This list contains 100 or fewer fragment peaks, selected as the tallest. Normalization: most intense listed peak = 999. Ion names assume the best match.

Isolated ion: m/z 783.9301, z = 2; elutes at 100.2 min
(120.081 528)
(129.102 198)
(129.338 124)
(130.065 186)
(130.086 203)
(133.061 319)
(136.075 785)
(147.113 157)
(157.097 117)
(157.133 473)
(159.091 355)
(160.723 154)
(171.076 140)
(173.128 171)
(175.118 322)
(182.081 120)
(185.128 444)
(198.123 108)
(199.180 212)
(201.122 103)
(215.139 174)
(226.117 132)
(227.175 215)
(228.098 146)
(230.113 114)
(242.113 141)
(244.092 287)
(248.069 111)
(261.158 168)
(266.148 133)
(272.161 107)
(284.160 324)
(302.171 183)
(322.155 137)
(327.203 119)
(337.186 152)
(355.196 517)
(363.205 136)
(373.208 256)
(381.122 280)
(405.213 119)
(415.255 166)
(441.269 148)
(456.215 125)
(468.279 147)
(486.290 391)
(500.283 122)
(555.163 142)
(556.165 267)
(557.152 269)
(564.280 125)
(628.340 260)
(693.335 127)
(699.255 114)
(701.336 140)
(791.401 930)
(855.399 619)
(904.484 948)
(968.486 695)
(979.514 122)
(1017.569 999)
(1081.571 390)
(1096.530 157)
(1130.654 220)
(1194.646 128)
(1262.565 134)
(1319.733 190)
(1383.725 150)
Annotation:
1017.57 → y8-CH4SO
904.48 → y7-CH4SO
791.40 → y6-CH4SO
136.08 → imm Y
968.49 → y7
855.40 → y6
355.20 → b4-H2O
157.13 → a2
185.13 → b2
486.29 → b5
1081.57 → y8
284.16 → int. STL-H2O
175.12 → y1
628.34 → y5-CH4SO
373.21 → b4
1130.65 → y9-CH4SO
302.17 → int. STL
415.26 → int. STLL
468.28 → b5-H2O
322.16 → y2
1194.65 → y9
564.28 → y4
500.28 → y4-CH4SO
405.21 → int. LYQ
272.16 → b3
Best candidate: IASTLLLYQELM[Oxidation]R
Confidence: 0.99
PTMs: oxidation on M12; Formula: C70H119N17O21S; Precursor error: -2.0 ppm; Matched intensity: 56%; Backbone bonds with an ion: 9 of 12; From protein: Serine/threonine-protein kinase TBK1 (TBK1, Q9UHD2); Residues: 428-440; Precursor neutral mass: 1565.846 Da; Residues whose order the peaks leave open: I1-A2, Y8-Q9, E10-L11

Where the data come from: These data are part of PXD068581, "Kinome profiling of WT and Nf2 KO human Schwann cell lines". The specimen is from Homo sapiens. Sample conditions: strain: hTERT ipn02.3 2lambda Schwann cell line; material: cultured Schwann cells; genotype: NF2 knockout; clone: NF2 knockout clone 3; medium: DMEM with 10% fetal bovine serum; extract: multiplexed kinase inhibitor bead (MIB) enrichment. Proteolysis was carried out with trypsin. Note that the data were acquired on Q Exactive HF with HCD fragmentation.